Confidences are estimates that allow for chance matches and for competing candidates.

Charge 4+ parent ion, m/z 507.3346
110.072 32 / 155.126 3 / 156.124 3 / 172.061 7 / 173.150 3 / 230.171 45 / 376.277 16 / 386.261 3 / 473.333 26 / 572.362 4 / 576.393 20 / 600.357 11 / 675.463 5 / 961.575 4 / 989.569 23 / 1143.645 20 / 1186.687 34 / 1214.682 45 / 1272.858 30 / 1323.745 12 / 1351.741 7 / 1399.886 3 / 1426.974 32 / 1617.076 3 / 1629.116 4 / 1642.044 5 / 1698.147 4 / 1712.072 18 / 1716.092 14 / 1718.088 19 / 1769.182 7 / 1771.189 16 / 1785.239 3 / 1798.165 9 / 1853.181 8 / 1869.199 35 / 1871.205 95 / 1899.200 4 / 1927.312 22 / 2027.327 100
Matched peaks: nothing assigned
Proposed peptides: none found
Neutral mass: 2025.309 Da

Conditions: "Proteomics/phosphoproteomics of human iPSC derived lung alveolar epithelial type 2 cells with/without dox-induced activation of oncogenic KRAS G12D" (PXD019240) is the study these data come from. The sample under study is from Homo sapiens. Cleavage enzyme: trypsin. Data acquired on Q Exactive HF-X. Where isotope peaks gave a fragment's charge, it was converted to its singly charged m/z.